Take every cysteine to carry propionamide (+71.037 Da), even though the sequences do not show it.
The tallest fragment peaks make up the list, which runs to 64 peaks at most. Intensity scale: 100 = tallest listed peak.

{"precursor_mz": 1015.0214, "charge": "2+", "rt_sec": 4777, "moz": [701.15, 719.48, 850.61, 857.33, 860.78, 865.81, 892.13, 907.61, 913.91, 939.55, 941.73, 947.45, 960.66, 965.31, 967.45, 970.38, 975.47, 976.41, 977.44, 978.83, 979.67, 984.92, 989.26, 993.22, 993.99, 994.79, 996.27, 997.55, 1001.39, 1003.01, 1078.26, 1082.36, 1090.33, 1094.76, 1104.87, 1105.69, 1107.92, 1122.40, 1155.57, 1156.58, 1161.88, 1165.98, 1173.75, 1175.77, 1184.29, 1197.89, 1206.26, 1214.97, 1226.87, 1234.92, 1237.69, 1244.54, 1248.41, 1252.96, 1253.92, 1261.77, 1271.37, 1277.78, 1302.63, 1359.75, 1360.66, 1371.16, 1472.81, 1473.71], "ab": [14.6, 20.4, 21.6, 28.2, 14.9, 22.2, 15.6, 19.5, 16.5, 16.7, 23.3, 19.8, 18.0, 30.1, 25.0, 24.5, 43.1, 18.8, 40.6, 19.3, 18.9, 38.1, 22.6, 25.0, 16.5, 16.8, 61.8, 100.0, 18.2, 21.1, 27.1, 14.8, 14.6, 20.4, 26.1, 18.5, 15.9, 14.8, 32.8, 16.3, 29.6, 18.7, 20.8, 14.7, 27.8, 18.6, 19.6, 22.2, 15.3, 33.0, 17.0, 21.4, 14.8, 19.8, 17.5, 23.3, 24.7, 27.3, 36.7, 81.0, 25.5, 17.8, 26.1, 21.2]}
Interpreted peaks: 850.61 (y7) | 907.61 (y8 +G) | 1155.57 (y10 +FT) | 1302.63 (y11 +F) | 1359.75 (y12 +G) | 1472.81 (y13 +I) | 1122.40 (b9) | 857.33 (b7-NH3) | 1156.58 (y10+i) | 1360.66 (y12+i) | 1473.71 (y13+i)
Proposed peptide: WLQEIGFFTGYIQADLK - very likely
Modifications: none | Elemental formula: C98H141N21O26 | Precursor mass error: -3.7 ppm | Backbone bonds with an ion: 6 of 16 | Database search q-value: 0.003 | Stretches of unproven order: W1-E4, F8-T9, Y11-K17

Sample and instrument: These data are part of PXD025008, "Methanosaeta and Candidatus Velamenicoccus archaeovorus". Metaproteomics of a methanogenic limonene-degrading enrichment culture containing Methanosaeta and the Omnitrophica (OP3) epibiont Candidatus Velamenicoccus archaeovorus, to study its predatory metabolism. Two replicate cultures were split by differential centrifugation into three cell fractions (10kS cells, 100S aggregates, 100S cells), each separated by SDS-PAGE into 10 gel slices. Conditions of this sample: run type: fraction series; organism: Methanosaeta and Candidatus Velamenicoccus archaeovorus (enrichment culture); material: cells; medium: methanogenic medium with limonene as carbon source; fraction: gel slice 10. Enzymatic digestion was performed using trypsin. Fragmentation was carried out by CID, with LTQ Orbitrap Velos as the instrument. MS2 resolution: low (0.5 m/z tolerance).